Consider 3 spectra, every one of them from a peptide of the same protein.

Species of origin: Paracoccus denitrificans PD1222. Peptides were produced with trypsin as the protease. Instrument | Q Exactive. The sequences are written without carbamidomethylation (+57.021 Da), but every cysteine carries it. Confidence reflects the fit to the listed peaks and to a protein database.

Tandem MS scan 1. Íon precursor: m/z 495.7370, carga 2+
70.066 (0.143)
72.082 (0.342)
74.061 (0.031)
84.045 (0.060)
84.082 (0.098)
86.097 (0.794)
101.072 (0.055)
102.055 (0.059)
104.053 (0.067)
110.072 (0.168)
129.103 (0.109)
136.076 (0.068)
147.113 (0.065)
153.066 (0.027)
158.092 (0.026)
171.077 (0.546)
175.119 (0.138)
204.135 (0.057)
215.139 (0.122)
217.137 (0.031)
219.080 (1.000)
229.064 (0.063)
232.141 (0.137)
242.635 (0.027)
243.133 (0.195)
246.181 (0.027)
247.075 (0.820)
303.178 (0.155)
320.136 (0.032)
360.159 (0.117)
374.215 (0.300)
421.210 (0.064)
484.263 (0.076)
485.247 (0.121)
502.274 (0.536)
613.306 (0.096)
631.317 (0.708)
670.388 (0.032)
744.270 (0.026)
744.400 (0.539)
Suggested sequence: DMLEQAAGR
Estimated confidence: 99%
Marked peaks:
175.119  y1
232.141  y2
303.178  y3
374.215  y4
502.274  y5
631.317  y6
744.400  y7
247.075  b2
360.159  b3
158.092  y1-NH3
485.247  y5-NH3
613.306  y6-H2O
229.064  b2-H2O
219.080  a2
215.139  internal-LE-CO
243.133  internal-LE
84.045  E-H2O immonium
86.097  L/I immonium
101.072  Q immonium
102.055  E immonium
104.053  M immonium

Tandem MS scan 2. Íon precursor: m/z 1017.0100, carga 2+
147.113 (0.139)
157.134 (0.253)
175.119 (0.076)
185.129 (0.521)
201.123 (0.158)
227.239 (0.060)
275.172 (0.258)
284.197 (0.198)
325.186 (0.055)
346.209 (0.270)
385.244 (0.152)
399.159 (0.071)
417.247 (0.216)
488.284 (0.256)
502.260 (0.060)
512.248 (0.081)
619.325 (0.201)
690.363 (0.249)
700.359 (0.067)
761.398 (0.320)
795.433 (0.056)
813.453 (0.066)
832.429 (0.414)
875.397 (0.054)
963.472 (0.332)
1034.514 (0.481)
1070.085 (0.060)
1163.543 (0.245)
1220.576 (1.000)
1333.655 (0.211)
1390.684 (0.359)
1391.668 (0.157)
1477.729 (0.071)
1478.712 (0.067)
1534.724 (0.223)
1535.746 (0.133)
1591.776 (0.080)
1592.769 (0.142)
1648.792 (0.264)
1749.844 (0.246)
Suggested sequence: ALVTGGGSGLGEAMAAAMAAAGAK
Estimated confidence: 99%
Marked peaks:
147.113  y1
275.172  y3
346.209  y4
417.247  y5
488.284  y6
619.325  y7
690.363  y8
761.398  y9
832.429  y10
963.472  y11
1034.514  y12
1163.543  y13
1220.576  y14
1333.655  y15
1390.684  y16
1477.729  y17
1534.724  y18
1591.776  y19
1648.792  y20
1749.844  y21
185.129  b2
284.197  b3
385.244  b4
700.359  b9
813.453  b10
201.123  y2-NH3
795.433  b10-H2O
157.134  a2
1592.769  y19 isotope

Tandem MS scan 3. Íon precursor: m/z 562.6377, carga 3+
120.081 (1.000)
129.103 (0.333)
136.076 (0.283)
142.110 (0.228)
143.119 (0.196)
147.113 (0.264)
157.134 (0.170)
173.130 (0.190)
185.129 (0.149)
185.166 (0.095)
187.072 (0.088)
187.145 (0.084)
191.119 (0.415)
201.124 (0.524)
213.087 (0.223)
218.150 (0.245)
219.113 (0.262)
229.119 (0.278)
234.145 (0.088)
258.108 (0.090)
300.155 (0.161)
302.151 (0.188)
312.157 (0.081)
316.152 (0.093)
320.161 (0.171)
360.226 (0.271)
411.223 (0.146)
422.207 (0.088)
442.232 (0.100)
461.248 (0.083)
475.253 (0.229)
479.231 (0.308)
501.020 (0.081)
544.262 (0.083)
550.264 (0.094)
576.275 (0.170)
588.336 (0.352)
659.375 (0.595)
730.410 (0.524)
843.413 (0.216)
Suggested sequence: VETVDLADIAALDAAAK
Estimated confidence: 99%
Marked peaks:
147.113  y1
218.150  y2
360.226  y4
475.253  y5
588.336  y6
659.375  y7
730.410  y8
229.119  b2
544.262  b5
843.413  b8
129.103  y1-H2O
312.157  b3-H2O
411.223  b4-H2O
201.124  a2
157.134  internal-LA-CO
185.129  internal-LA
187.072  internal-AD
258.108  internal-DAA
300.155  internal-DLA
316.152  internal-TVD

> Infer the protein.
Short-chain dehydrogenase/reductase SDR (Pden_4932, A1BBU8).

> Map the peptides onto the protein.
ALVTGGGSGLGEAMAAAMAAAGAK (16-39), DMLEQAAGR (48-56), VETVDLADIAALDAAAK (62-78).

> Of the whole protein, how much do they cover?
50/255 residues (20%).